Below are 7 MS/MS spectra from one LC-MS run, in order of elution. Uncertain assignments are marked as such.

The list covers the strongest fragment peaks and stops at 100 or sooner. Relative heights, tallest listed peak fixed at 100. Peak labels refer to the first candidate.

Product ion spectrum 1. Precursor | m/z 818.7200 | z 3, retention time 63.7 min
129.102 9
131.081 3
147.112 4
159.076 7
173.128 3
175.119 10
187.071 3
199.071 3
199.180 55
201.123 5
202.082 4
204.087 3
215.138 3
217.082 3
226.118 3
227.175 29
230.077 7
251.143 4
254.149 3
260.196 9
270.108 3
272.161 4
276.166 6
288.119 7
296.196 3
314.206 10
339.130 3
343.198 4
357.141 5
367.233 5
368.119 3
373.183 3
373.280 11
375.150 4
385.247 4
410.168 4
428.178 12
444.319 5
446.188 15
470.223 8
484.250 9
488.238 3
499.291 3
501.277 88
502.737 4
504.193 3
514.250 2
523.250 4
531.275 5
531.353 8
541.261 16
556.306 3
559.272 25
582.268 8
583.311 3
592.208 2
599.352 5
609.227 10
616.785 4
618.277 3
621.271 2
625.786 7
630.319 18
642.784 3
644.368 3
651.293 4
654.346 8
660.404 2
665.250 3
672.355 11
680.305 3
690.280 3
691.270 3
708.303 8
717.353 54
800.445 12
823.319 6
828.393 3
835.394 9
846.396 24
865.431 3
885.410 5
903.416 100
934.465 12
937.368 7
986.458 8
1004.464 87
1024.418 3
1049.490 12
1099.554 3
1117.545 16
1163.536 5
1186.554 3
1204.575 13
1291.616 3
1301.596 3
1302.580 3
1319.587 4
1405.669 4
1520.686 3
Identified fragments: 131.081 int(SA-CO); 159.076 int(SA); 173.128 int(IS-CO); 175.119 y1; 187.071 int(GE); 199.071 int(ES-H2O); 199.180 a2; 201.123 int(IS); 202.082 int(NS); 215.138 int(LT); 217.082 int(ES); 226.118 int(PQ); 227.175 b2; 230.077 int(DN); 251.143 y4^2+; 254.149 int(ISA-H2O); 270.108 int(TGE-H2O); 272.161 int(ISA); 276.166 y2; 288.119 int(TGE); 296.196 b3-H2O; 314.206 b3; 343.198 int(KVD); 367.233 b4-H2O; 375.150 int(TGES); 385.247 b4; 484.250 y4-NH3; 499.291 b5; 501.277 y4; 502.737 y9^2+; 556.306 b6; 559.272 y10^2+; 582.268 b11^2+; 616.785 b12-H2O^2+; 625.786 b12^2+; 630.319 y5; 690.280 b7-NH3; 717.353 y6; 828.393 y7-H2O; 835.394 b8; 846.396 y7; 865.431 y16-H2O^2+; 885.410 y8-H2O; 903.416 y8; 934.465 b9; 986.458 y9-H2O; 1004.464 y9; 1049.490 b10; 1117.545 y10; 1163.536 b11; 1186.554 y11-H2O; 1204.575 y11; 1291.616 y12; 1319.587 b13-H2O; 1405.669 y13; 1520.686 y14
Hits: {"IISANGC(+47.98)KVDNSSLTGESEPQTR": "likely, 80%"}

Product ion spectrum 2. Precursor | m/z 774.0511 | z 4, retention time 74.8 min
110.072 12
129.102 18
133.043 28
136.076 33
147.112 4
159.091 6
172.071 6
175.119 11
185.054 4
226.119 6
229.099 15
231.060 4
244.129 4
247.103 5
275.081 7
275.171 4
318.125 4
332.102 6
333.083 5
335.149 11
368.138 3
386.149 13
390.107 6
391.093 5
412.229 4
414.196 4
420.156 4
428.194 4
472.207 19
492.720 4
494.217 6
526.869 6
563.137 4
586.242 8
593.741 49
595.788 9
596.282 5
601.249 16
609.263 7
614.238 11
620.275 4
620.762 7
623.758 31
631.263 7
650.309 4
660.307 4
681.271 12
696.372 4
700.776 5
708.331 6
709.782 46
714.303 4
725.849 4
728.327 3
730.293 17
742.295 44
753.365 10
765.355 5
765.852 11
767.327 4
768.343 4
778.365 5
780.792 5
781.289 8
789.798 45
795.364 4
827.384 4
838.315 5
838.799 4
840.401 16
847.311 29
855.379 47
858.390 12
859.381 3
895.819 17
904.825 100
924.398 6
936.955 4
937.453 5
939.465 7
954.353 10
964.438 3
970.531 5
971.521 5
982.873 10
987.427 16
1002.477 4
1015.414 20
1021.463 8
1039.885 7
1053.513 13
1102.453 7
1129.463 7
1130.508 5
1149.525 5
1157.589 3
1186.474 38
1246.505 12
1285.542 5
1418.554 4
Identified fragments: 110.072 Imm-H; 133.043 Imm-C(cam); 136.076 Imm-Y; 172.071 int(NG); 175.119 y1; 229.099 a2; 231.060 int(DD); 275.081 int(C(+57.02)N); 318.125 y2-NH3; 332.102 int(C(+57.02)NG); 333.083 int(DC(+57.02)G); 335.149 y2; 390.107 int(C(+57.02)GDG); 391.093 int(DDC(+57.02)); 420.156 b3; 428.194 b7^2+; 472.207 y3; 494.217 y7^2+; 526.869 y13^3+; 586.242 y9-H2O^2+; 593.741 b10^2+; 601.249 y4; 614.238 b5; 623.758 y10^2+; 681.271 y11^2+; 709.782 y12^2+; 714.303 a6; 730.293 y5; 742.295 b6; 780.792 y13-H2O^2+; 781.289 y13-NH3^2+; 789.798 y13^2+; 827.384 a7; 838.315 b14^2+; 838.799 y14-NH3^2+; 847.311 y14^2+; 855.379 b7; 858.390 y6; 895.819 y15-H2O^2+; 904.825 y15^2+; 954.353 y16^2+; 982.873 y17^2+; 987.427 y7; 1015.414 b8; 1039.885 y18^2+; 1102.453 y8; 1129.463 b9; 1186.474 b10; 1246.505 y10; 1285.542 b11; 1418.554 y12
Hits: {"C(+39.99)IYGHQLC(+57.02)NGVDDC(+57.02)GDGSDEKEEHC(+57.02)R": "likely, 70%"}

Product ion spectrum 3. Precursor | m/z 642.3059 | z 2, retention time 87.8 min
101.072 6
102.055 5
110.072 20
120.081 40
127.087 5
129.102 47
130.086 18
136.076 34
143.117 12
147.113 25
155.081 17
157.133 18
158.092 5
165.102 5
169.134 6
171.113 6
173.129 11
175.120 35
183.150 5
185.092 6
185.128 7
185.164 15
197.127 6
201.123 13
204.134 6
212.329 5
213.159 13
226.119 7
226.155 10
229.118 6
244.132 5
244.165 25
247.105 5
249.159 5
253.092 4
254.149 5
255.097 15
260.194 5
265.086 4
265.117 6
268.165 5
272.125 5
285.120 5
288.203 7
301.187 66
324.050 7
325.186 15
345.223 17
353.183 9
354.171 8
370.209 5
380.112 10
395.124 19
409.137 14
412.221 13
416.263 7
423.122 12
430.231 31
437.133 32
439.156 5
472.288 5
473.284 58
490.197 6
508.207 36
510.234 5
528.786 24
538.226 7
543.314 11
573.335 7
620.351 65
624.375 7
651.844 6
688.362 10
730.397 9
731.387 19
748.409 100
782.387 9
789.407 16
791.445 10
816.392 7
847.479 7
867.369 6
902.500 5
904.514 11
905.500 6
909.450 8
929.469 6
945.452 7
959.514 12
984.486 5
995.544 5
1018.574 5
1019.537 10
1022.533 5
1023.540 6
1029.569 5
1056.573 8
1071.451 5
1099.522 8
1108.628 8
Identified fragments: 101.072 Imm-Q; 120.081 Imm-F; 158.092 y1-NH3; 175.120 y1; 265.086 b2; 272.125 int(DGV); 288.203 y2; 324.050 int(C(+47.98)DG); 345.223 y3; 380.112 b3; 409.137 a4; 416.263 y4; 423.122 int(C(+47.98)DGV); 437.133 b4; 473.284 y5; 620.351 y6; 731.387 y7-NH3; 748.409 y7; 847.479 y8; 1019.537 y10
Hits: {"IC(+47.98)DGVQFGAGIR": "very likely, 90%"}
Calculated monoisotopic mass: 1282.5976 Da | Intensity explained: 34% | Residues the ladder does not order: I1-C2

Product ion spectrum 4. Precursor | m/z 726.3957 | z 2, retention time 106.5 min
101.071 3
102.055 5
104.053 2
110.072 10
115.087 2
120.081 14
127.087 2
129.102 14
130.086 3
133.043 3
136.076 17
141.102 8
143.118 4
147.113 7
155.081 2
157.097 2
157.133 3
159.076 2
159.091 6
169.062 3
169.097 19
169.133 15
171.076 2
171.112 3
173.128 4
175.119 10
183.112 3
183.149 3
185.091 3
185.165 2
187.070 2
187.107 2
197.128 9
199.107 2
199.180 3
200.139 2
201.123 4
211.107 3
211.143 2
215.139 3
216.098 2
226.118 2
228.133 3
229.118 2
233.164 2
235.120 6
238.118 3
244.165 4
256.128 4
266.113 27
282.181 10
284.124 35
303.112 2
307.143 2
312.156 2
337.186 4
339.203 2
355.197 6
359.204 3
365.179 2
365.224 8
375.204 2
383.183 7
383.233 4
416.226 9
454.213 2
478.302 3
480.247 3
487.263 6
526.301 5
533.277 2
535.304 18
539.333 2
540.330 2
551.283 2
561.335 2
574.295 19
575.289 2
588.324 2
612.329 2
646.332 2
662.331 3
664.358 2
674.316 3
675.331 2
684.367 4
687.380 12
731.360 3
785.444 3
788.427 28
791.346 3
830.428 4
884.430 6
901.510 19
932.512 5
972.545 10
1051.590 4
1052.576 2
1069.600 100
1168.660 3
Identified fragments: 127.087 int(GP-CO); 141.102 int(PA-CO); 155.081 int(GP); 157.097 int(SP-CO); 159.076 a2; 169.062 b2-H2O; 169.097 int(PA); 169.133 int(PV-CO); 173.128 int(LS-CO); 175.119 y1; 183.112 int(LS-H2O); 185.091 int(SP); 187.070 b2; 197.128 int(PV); 201.123 int(LS); 215.139 int(LT); 216.098 int(SAG); 226.118 int(AGP); 256.128 a3; 266.113 b3-H2O; 282.181 int(PAL); 284.124 b3; 359.204 y3; 365.179 b4-H2O; 416.226 y4; 478.302 int(PVPAL); 480.247 b5; 487.263 y5; 526.301 y11-H2O^2+; 533.277 b6-H2O; 535.304 y11^2+; 551.283 b6; 574.295 y6; 687.380 y7; 788.427 y8; 901.510 y9; 972.545 y10; 1051.590 y11-H2O; 1052.576 y11-NH3; 1069.600 y11; 1168.660 y12
Hits: {"(+27.99)-ASPVPALTLSAGPSR": "very likely, 85%"}
Calculated monoisotopic mass: 1450.7780 Da | Intensity explained: 65% | Residues the ladder does not order: A1-S2, P13-S14

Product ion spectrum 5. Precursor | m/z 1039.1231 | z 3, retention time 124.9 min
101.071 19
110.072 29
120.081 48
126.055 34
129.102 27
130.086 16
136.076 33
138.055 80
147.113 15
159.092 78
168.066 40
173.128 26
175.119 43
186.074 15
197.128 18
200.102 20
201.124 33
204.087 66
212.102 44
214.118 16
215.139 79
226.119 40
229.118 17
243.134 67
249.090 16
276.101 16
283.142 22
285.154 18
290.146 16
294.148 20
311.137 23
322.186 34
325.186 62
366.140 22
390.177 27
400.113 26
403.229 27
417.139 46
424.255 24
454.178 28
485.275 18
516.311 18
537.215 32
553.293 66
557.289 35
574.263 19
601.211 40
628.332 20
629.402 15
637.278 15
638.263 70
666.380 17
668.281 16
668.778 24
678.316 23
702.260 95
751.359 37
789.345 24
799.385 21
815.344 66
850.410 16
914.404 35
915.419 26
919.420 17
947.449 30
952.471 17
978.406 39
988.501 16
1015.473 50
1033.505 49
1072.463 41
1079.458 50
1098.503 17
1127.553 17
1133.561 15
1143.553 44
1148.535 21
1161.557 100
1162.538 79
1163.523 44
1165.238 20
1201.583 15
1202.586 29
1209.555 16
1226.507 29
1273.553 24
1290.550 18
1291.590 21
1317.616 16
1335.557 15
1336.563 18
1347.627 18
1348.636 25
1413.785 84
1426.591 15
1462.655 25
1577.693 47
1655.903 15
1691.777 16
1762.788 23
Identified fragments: 101.071 Imm-Q; 120.081 Imm-F; 129.102 y1-H2O; 130.086 y1-NH3; 136.076 Imm-Y; 147.113 y1; 159.092 Imm-W; 215.139 a2; 243.134 b2; 417.139 int(WDD); 601.211 y4; 668.778 y10-H2O^2+; 702.260 y5; 789.345 b13^2+; 799.385 b7; 815.344 y6; 978.406 y7; 1015.473 b9-H2O; 1033.505 b9; 1079.458 y8; 1133.561 a10; 1143.553 b10-H2O; 1161.557 b10; 1226.507 y9; 1290.550 y10-CH4SO; 1336.563 y10-H2O; 1347.627 b11; 1348.636 b11 13C; 1462.655 b12; 1577.693 b13
Hits: {"EILGDRDSFQWDDLAQM(+15.99)TYLTM(+31.99)C(+57.02)MK": "toss-up, 50%", "EILGDRDSFQWDDLAQM(+15.99)TYLTMC(+57.02)M(+31.99)K": "toss-up, 40%"}
The doubt is over which residue is modified.

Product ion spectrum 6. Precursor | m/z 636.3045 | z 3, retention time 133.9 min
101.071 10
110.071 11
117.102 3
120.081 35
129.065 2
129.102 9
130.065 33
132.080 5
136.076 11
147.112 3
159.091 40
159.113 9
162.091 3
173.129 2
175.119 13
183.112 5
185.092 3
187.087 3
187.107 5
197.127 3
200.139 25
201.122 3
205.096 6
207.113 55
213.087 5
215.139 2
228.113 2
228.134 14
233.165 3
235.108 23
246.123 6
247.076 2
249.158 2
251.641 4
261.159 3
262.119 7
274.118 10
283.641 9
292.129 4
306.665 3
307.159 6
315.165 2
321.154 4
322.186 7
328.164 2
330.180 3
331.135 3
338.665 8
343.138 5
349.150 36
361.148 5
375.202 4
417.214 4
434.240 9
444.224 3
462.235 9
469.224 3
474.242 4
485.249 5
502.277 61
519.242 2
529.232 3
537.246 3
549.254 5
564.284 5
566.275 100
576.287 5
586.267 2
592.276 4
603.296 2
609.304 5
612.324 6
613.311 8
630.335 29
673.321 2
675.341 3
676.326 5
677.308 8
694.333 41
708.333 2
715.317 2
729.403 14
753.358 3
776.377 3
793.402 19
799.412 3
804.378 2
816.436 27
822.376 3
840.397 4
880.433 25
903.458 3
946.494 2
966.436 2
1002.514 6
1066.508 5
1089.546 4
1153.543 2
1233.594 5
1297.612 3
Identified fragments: 101.071 Imm-Q; 120.081 Imm-F; 159.091 Imm-W; 159.113 int(SV-CO); 175.119 y1; 187.107 int(SV); 200.139 int(NI-CO); 205.096 int(FG); 207.113 a2; 228.134 int(NI); 233.165 int(IF-CO); 235.108 b2; 246.123 int(SW-CO); 251.641 y4-CH4SO^2+; 261.159 int(IF); 262.119 int(FN); 274.118 int(SW); 283.641 y4^2+; 292.129 int(FGS); 315.165 int(SVQ); 321.154 a3; 322.186 y2; 343.138 int(SSW-H2O); 349.150 b3; 361.148 int(SSW); 375.202 int(FNI); 434.240 a4; 444.224 b4-H2O; 462.235 b4; 469.224 y3; 502.277 y4-CH4SO; 549.254 y4-NH3; 566.275 y4; 592.276 b5-NH3; 609.304 b5; 630.335 y5-CH4SO; 677.308 y5-NH3; 694.333 y5; 729.403 y6-CH4SO; 753.358 b7; 776.377 y6-NH3; 793.402 y6; 816.436 y7-CH4SO; 822.376 b8-H2O; 840.397 b8; 880.433 y7; 1002.514 y8-CH4SO; 1066.508 y8; 1089.546 y9-CH4SO; 1153.543 y9; 1233.594 y11-CH4SO; 1297.612 y11
Hits: {"SFNIFGSSWSVQPM(+15.99)FR picked at isotope +1": "very likely, 95%"}
Calculated monoisotopic mass: 1904.8880 Da | Intensity explained: 78% | Residues the ladder does not order: S1-F2, G6-S7

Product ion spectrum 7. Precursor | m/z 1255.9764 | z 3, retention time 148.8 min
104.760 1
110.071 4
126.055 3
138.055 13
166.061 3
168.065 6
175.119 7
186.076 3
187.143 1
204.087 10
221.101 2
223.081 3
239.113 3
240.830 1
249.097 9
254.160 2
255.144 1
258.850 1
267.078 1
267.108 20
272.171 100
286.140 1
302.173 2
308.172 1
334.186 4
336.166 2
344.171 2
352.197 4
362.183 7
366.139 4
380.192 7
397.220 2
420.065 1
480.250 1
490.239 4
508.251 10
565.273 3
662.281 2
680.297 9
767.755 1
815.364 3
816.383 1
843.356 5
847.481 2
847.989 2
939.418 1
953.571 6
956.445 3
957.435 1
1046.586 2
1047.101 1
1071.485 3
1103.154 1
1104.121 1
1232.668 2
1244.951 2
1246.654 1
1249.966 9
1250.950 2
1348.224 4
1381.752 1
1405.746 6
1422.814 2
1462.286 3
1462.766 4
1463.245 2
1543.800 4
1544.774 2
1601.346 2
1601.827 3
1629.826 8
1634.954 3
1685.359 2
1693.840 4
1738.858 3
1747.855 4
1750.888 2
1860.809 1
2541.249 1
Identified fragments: 110.071 Imm-H; 166.061 b1; 175.119 y1; 239.113 a2; 249.097 b2-H2O; 254.160 y2-H2O; 255.144 y2-NH3; 267.108 b2; 272.171 y2; 352.197 a3; 362.183 b3-H2O; 380.192 b3; 490.239 b4-H2O; 508.251 b4; 565.273 b5; 662.281 b6-H2O; 680.297 b6; 815.364 a7; 843.356 b7; 847.481 y7; 939.418 b8-NH3; 953.571 y17^2+; 956.445 b8; 1046.586 y19^2+; 1071.485 b9; 1103.154 y20^2+; 1249.966 precursor-H2O^3+; 1348.224 y24^2+; 1405.746 y25^2+; 1462.286 y26^2+; 1543.800 y27^2+; 1601.346 y28^2+; 1629.826 y29^2+; 1685.359 y30-NH3^2+; 1693.840 y30^2+; 1738.858 b31-H2O^2+; 1747.855 b31^2+; 1860.809 b16
Hits: {"(+27.99)-HTIQGDYIDTMEEIADLVGVRPNILPLVFTDPR": "toss-up, 40%"}

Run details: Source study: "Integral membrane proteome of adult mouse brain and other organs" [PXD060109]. Source species: Mus musculus. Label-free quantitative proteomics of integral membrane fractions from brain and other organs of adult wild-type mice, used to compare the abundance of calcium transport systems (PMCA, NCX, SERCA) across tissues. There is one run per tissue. Sample details: genotype: wild type; material: kidney; extract: integral membrane fraction (carbonate-extracted); time: adult. Protein digestion was performed with trypsin.